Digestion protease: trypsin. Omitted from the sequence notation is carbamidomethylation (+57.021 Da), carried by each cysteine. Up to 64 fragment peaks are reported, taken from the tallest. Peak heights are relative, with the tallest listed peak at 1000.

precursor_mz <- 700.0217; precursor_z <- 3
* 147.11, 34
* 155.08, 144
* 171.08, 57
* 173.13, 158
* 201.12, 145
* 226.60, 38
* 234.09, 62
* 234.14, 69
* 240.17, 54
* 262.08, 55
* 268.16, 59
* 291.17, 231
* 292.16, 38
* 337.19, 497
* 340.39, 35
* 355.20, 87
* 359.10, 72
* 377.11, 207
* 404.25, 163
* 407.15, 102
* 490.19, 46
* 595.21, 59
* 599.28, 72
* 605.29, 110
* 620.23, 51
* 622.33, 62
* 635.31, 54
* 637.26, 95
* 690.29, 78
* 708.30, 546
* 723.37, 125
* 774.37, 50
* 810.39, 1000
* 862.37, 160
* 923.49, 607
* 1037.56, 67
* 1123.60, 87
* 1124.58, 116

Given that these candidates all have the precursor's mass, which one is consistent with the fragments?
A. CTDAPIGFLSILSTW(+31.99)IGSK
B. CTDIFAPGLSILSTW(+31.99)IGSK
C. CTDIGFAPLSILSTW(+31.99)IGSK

B
Matches among the b and y ions: 12 for A, 15 for B and 13 for C.

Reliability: good
Annotation: 147.11 = y1; 155.08 = int(PG); 173.13 = int(LS-CO); 201.12 = int(LS); 234.09 = a2; 234.14 = y2; 262.08 = b2; 268.16 = int(PGL); 291.17 = y3; 355.20 = int(PGLS); 359.10 = b3-H2O; 377.11 = b3; 404.25 = y4; 407.15 = int(STW(+31.99)); 490.19 = b4; 605.29 = y5-NH3; 622.33 = y5; 637.26 = b5; 690.29 = b6-H2O; 708.30 = b6; 723.37 = y6; 810.39 = y7; 862.37 = b8; 923.49 = y8; 1123.60 = y10